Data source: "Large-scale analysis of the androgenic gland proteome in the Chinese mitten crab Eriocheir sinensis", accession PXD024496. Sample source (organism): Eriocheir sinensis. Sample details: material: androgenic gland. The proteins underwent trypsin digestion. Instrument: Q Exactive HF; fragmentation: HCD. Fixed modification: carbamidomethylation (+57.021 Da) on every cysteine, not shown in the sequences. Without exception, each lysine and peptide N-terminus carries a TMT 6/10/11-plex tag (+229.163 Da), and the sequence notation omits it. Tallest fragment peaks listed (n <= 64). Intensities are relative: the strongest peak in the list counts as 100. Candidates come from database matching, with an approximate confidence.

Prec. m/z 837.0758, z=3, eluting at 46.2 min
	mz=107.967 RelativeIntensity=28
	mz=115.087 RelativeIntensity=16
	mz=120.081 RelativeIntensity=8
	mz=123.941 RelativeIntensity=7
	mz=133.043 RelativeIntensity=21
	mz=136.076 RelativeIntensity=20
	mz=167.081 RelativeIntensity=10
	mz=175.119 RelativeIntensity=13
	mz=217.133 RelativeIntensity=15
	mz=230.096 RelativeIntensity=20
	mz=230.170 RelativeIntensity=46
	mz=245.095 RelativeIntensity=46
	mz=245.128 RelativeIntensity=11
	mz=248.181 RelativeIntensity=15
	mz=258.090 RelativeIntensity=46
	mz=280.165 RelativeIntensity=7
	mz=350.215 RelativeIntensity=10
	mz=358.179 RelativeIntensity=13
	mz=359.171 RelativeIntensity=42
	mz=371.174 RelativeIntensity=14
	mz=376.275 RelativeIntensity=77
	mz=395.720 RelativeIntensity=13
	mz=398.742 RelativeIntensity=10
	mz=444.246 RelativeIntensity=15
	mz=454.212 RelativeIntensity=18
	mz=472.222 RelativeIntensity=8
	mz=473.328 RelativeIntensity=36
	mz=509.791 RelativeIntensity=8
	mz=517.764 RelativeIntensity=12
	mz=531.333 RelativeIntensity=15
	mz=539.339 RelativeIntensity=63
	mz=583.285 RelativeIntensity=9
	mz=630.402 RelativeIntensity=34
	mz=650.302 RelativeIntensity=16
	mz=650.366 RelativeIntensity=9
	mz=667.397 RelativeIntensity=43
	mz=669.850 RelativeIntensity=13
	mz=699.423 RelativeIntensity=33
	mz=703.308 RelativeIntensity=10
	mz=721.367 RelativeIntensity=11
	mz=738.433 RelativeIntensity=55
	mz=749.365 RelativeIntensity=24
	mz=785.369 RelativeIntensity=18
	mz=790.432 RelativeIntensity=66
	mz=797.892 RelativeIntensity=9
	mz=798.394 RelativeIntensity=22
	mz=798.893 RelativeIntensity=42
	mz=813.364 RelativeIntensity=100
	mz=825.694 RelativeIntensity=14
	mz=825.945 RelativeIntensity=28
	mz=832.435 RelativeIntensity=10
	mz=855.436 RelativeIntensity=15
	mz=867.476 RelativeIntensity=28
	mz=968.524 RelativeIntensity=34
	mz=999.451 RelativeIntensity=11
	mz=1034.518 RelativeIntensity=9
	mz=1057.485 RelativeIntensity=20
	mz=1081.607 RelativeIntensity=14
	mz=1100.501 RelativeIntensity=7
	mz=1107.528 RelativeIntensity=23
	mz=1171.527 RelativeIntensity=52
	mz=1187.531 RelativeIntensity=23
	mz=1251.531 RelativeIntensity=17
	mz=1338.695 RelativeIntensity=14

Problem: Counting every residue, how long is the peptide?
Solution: 17 residues.

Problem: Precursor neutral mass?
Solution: Neutral mass: 2508.206 Da; formula: (m/z − 1.00728) × 3.

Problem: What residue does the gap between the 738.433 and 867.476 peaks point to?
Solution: The match is glutamate (E): gap 129.043, residue mass 129.043.

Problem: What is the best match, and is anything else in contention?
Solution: SM(+15.99)EGYPFNPCLTEAQYK
P(correct): 99%

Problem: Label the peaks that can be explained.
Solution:
Imm-F 120.081
Imm-C(cam) 133.043
Imm-Y 136.076
cleaved tag 230.170
internal-PFN 359.171
internal-PCL 371.174
y1 376.275
internal-PCLT 472.222
y2 539.339
b4 650.302
y3-NH3 650.366
y3 667.397
y9^2 669.850
y4 738.433
b5-CH4SO 749.365
a5 785.369
b5 813.364
y5 867.476
y6 968.524
b7 1057.485
y7 1081.607
b8-CH4SO 1107.528
b8 1171.527
y9 1338.695

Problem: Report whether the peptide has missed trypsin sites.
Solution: Zero missed sites.

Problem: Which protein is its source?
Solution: Arginine kinase (Q9NH48), residues 130 to 146.

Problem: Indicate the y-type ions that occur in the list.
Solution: y1, y2, y3, y4, y5, y6, y7 and y9.